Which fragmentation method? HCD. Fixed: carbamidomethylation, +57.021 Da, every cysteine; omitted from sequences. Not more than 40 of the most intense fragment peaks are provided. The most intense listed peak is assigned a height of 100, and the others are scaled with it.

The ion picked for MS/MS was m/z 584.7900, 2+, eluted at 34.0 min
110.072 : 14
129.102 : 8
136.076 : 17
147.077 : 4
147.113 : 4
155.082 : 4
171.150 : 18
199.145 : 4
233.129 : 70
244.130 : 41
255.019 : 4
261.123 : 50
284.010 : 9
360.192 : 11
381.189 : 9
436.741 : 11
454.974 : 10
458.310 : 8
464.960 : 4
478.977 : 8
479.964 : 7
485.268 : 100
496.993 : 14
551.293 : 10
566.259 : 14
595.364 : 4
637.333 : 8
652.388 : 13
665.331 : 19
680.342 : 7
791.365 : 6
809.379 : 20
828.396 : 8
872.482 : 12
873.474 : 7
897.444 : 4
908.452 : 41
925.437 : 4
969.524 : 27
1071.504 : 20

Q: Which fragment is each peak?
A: 233.129 [a2] | 261.123 [b2] | 244.130 [y2] | 908.452 [y8] | 1071.504 [y9] | 809.379 [y7] | 136.076 [imm Y] | 110.072 [imm H] | 360.192 [b3] | 551.293 [y5] | 381.189 [y3] | 680.342 [y6] | 791.365 [y7-H2O] | 147.077 [y1] | 925.437 [b8] | 897.444 [a8]

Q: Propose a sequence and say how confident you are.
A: PYVEEGLHPQ
Confidence in the match: 0.90

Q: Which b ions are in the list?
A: b2, b3 and b8.

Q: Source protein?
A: T-complex protein 1 subunit eta (CCT7, Q99832), residues 110 to 119.

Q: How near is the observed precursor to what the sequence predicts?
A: Taking 584.7853 as the calculated m/z, the error equals +8.0 ppm.

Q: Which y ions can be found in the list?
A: y1, y2, y3, y5, y6, y7, y8 and y9.